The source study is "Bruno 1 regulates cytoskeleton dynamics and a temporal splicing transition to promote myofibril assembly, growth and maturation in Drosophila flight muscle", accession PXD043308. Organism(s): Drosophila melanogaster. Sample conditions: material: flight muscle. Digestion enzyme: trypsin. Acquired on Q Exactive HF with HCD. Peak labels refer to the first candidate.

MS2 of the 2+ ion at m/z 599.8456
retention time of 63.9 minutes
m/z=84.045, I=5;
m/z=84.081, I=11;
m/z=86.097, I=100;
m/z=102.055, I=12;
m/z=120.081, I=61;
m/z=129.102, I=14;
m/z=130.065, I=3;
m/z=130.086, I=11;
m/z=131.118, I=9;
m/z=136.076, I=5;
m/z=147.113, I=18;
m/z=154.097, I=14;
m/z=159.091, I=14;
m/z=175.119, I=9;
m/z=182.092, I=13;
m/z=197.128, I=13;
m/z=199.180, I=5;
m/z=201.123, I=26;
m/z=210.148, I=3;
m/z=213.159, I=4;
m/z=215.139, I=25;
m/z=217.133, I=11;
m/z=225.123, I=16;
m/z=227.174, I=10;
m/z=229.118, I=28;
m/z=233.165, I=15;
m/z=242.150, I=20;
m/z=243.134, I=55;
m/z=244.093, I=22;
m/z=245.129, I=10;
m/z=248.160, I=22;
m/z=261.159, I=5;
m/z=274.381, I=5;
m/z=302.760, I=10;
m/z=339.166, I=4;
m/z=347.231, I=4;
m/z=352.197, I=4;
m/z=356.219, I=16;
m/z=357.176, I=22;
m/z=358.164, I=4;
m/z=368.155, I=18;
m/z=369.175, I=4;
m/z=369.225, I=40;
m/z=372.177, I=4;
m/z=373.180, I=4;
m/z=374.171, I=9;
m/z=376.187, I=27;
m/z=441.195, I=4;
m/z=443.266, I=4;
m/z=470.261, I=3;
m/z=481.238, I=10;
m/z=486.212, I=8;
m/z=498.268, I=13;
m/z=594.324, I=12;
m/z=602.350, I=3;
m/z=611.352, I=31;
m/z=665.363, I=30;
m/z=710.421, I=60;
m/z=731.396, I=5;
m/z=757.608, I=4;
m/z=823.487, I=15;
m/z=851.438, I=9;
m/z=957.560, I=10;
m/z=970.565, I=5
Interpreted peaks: {"y1+ +R": 175.12, "y3+ +PP": 369.23, "y4+ +E": 498.27, "y5+ +I": 611.35, "y6+ +V": 710.42, "y8+ +FI": 970.57, "b2+ +LD": 229.12, "b3+ +F": 376.19, "y3-NH3+": 352.20, "y4-NH3+": 481.24, "y5-NH3+": 594.32, "a2+": 201.12, "int(IV)": 213.16, "int(IE-CO)": 215.14, "int(IE-H2O)": 225.12, "int(FI-CO)": 233.17, "int(IE)": 243.13, "int(FI)": 261.16, "immonium E-H2O": 84.05, "immonium L/I": 86.10, "immonium E": 102.06, "immonium F": 120.08}
Call: LDFIVIEPPR
Reliability: 0.99
Modified residues: none | Molecular formula: C57H91N13O15 | Precursor error: +0.7 ppm | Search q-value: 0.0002 | Species: Drosophila melanogaster | Neutral mass: 1197.677 Da